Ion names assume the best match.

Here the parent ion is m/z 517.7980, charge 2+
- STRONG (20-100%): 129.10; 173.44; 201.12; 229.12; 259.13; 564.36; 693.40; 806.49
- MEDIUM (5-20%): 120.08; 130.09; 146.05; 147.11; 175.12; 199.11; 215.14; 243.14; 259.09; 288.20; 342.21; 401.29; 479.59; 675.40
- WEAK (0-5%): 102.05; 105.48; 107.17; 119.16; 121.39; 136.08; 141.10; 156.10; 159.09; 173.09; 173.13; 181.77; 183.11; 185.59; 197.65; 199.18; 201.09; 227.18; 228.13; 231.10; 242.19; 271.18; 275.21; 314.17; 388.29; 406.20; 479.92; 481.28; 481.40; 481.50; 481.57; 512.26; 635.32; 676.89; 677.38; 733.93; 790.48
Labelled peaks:
- y1 +R, 175.12
- y2 +I, 288.20
- y3 +I, 401.29
- y4 +Y, 564.36
- y5 +E, 693.40
- y6 +L, 806.49
- b2 +DL, 229.12
- b3 +L, 342.21
- y2-NH3, 271.18
- y5-H2O, 675.40
- a2, 201.12
- LL-CO internal, 199.18
- LE-CO internal, 215.14
- LL internal, 227.18
- LE internal, 243.14
- LEY internal, 406.20
- E immonium, 102.05
- Y immonium, 136.08
First choice: DLLEYIIR
Confidence: very high
Close rivals: none
PTMs: none | Error: +0.6 ppm | Share of listed intensity explained: 65% | Backbone bonds with an ion: 6 of 7 | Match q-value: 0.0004 | Protein: Prolactin-7D1 (Prl7d1, P04769) | Protein positions: 166-173 | Taxon: Mus musculus | Neutral mass: 1033.581 Da

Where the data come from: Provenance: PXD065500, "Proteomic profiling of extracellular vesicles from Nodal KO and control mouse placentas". Material from Mus musculus was analysed. Recorded for this sample: material: placental extracellular vesicles; time: embryonic day 10.5; extract: size exclusion chromatography EVs, gel band. The digestion used trypsin. Tandem mass spectra were obtained on Orbitrap Fusion.